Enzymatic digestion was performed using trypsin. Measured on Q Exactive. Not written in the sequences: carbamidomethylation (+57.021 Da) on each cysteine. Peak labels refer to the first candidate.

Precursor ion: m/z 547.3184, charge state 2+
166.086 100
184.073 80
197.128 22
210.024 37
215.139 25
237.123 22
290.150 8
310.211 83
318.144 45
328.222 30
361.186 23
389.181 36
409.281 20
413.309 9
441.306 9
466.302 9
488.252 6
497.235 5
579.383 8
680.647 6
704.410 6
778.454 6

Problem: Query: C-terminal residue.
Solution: Phenylalanine [F].

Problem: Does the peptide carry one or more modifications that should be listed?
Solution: No, nothing to report.

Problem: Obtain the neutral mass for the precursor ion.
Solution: 1092.622 Da, which is the difference m/z − 1.00728 multiplied by 2.

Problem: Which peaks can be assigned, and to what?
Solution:
mz,ion
166.086,y_1
197.128,b_2-H2O
215.139,b_2
237.123,y_2
310.211,b_3-H2O
318.144,internal-GPY
328.222,b_3
389.181,internal-GPYA
413.309,a_4
441.306,b_4
497.235,y_4
579.383,b_6-H2O

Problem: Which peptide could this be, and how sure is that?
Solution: LTIIVGPYAF (0.99)

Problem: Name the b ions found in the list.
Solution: b2, b3 and b4.

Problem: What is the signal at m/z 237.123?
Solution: You are looking at y_2 at m/z 237.123, which corresponds to the last 2 residues (AF), charge 1+.